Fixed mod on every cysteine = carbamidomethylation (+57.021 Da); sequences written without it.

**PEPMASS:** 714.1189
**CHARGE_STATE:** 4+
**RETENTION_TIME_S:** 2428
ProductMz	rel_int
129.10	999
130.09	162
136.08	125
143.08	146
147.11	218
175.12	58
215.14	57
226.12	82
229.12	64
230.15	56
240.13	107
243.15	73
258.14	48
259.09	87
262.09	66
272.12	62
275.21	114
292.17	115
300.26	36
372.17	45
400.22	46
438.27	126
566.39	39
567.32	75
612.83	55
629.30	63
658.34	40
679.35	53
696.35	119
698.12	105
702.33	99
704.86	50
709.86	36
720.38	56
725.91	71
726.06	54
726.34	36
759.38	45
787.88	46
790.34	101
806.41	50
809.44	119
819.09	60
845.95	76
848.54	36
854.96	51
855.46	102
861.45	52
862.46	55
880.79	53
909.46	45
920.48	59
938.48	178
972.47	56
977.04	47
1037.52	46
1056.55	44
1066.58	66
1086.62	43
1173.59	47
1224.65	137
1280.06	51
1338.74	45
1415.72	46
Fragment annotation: y1+ +K (147.11); y2+ +K (275.21); y3+ +Y (438.27); y4+ +E (567.32); y5+ +E (696.35); y6+ +I (809.44); y7+ +E (938.48); y8+ +K (1066.58); y10+ +GT (1224.65); y10++ (612.83); y12++ +LL (725.91); y14++ +EE (854.96); y21+++ (861.45); b2+ +AA (143.08); b3+ +E (272.12); b4+ +K (400.22); b7+ +NM[+15.9949]E (790.34); b12++ (702.33); y1-H2O+ (129.10); y1-NH3+ (130.09); y7-H2O+ (920.48); y14-H2O++ (845.95); b7-CH4SO+ (726.34); b11-NH3++ (629.30); b14-H2O++ (806.41); p-CH4SO++++ (698.12); p-NH3++++ (709.86); int. TK (230.15); int. EK-H2O (240.13); int. KN (243.15); int. EK (258.14); int. EE (259.09); int. NM[+15.9949] (262.09); int. YK (292.17); int. EEL (372.17); imm Y (136.08); y14++ M+1 (855.46)
Top hit: AAEKNM[+15.9949]EINKEELLGTKEIEEYKK (prob. 99%)
Modified residues: oxidation on M6
Precursor mass error: -0.4 ppm
Share of listed intensity explained: 76%
Protein: Small ribosomal subunit protein mS35 (MRPS35, P82673)
Position in protein: 271-294
Organism: Homo sapiens
Measured neutral mass: 2852.446 Da

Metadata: Sample origin: Homo sapiens. The sample: clinical group: histologically normal; time: fetal; material: ovary; extract: basic reversed-phase peptide fractionation; method: basic reversed-phase fractionation, LTQ Orbitrap Elite; fraction: 01. The proteins had been digested by trypsin. Fragmentation used: HCD.